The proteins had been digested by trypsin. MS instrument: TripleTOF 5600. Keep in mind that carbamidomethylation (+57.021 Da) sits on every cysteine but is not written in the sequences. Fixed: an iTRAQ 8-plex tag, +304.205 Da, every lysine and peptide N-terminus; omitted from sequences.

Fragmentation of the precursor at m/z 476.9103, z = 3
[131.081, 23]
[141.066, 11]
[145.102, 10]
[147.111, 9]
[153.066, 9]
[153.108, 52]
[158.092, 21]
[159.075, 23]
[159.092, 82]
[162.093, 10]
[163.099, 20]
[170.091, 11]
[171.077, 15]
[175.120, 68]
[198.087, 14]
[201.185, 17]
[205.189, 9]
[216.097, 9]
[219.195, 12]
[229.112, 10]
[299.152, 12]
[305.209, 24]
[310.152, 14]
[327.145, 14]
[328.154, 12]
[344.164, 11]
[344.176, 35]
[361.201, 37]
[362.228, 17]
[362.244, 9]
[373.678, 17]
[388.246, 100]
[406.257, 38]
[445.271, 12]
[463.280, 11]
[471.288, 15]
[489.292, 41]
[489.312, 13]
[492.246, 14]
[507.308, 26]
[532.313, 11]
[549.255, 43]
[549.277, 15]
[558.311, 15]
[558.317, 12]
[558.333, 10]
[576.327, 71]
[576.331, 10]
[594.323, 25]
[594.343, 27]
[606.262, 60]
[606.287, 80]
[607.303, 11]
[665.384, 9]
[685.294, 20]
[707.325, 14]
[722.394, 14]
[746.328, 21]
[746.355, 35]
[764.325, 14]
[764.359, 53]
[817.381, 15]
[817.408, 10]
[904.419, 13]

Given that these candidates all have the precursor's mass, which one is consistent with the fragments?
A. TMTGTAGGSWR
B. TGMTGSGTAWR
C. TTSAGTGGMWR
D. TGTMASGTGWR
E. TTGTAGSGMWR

C
Ion types: b and y; matched: 3 for A, 5 for B, 12 for C, 4 for D and 8 for E.

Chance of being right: 0.99
Explained peaks: 158.09: y1-17, 159.09: imm. W, 175.12: y1, 198.09: int(SAG-18), 216.10: int(SAG), 344.18: y2-17, 361.20: y2, 373.68: y7-18^2, 406.26: b1, 489.29: b2-18, 492.25: y3, 507.31: b2, 549.26: y4, 576.33: b3-18, 594.34: b3, 606.29: y5, 665.38: b4, 707.33: y6, 722.39: b5, 746.33: y7-18, 764.36: y7, 817.38: y8-18, 904.42: y9-18